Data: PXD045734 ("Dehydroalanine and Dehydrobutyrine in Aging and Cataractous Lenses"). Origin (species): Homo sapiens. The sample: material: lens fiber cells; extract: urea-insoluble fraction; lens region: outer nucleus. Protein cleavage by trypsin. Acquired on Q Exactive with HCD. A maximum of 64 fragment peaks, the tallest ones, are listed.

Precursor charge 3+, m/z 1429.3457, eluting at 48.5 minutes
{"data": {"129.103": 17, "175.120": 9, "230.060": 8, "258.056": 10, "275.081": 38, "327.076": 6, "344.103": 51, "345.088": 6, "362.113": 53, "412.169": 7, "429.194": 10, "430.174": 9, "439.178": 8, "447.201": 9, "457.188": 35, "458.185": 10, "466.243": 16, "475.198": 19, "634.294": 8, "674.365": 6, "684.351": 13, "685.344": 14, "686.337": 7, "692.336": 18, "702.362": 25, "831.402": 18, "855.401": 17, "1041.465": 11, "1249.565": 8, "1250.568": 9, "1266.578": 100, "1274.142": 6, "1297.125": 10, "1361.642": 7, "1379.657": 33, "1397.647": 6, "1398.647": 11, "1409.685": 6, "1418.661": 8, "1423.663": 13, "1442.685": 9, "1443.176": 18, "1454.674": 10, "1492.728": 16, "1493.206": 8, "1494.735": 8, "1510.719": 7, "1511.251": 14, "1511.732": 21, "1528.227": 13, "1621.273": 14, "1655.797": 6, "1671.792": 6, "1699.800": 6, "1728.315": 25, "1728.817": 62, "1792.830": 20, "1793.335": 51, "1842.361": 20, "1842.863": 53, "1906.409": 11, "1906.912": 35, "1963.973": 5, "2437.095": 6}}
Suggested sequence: C(+57.02)NSIKVEGGTWAVYERPNFAGYMYILPQGEYPEYQR
Match confidence: almost certain
PTMs: carbamidomethylation on C1; Matched intensity: 78%; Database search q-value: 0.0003; Protein match: Gamma-crystallin S (CRYGS, P22914); Position in protein: 37-72; Taxon: Homo sapiens; Measured neutral mass: 4285.015 Da; Order taken from the database: C1-N2, G9-V13, Y14-M23, P27-Q28, G29-E30, P32-E33, Y34-Q35
What each peak is: y1 = 175.120, y3 = 466.243, y5 = 692.336, y6 = 855.401, y8 = 1041.465, y10 = 1266.578, y11 = 1379.657, y12 = 1492.728, y13 = 1655.797, y23++ = 1442.685, y28++ = 1699.800, y29++ = 1728.315, y30++ = 1792.830, y31++ = 1842.361, y32++ = 1906.409, b2 = 275.081, b3 = 362.113, b4 = 475.198, b6 = 702.362, b7 = 831.402, b24++ = 1397.647, b26++ = 1510.719, y10-NH3 = 1249.565, y11-H2O = 1361.642, b2-NH3 = 258.056, b3-H2O = 344.103, b3-NH3 = 345.088, b4-H2O = 457.188, b6-H2O = 684.351, a4 = 447.201, a6 = 674.365, precursor-NH3+++ = 1423.663, y10-NH3 M+1 = 1250.568, y23++ M+1 = 1443.176, y29++ M+1 = 1728.817, y30++ M+1 = 1793.335, y31++ M+1 = 1842.863, y32++ M+1 = 1906.912